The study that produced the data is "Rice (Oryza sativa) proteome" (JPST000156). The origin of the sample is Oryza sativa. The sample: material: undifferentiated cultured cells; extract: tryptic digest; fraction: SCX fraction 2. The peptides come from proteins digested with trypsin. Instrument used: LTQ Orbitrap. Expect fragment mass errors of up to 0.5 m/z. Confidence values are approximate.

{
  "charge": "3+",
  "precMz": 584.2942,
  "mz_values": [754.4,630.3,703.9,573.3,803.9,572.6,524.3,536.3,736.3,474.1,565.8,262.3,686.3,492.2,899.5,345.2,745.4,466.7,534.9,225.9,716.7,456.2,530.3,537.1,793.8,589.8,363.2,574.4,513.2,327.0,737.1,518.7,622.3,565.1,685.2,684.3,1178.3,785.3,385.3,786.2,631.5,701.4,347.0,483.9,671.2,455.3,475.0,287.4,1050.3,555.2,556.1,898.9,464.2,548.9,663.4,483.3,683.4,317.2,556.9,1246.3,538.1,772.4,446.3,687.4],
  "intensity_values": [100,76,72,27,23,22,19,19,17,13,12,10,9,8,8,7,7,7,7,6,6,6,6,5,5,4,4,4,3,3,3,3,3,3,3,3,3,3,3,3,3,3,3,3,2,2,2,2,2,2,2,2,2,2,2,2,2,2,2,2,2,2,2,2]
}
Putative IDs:
1) GSVTFVIDC(cam)AKPVDDK - 99%
Molecular formula: C76H123N19O26S
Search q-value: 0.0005
Neutral mass: 1749.861 Da
Residues whose order the peaks leave open: G1-S2, V6-I7, C9-A10, P12-D14, D15-K16
Annotation:
262.3  y2
345.2  b4
466.7  y8++
474.1  b5-H2O
475.0  b5-H2O isotope
492.2  b5
524.3  y9++
555.2  y5-H2O
573.3  y5
574.4  y5 isotope
589.8  b11++
630.3  y11++
686.3  b7-H2O
687.4  b7-H2O isotope
701.4  y6
703.9  y12++
736.3  b14-H2O++
754.4  y13++
803.9  y14++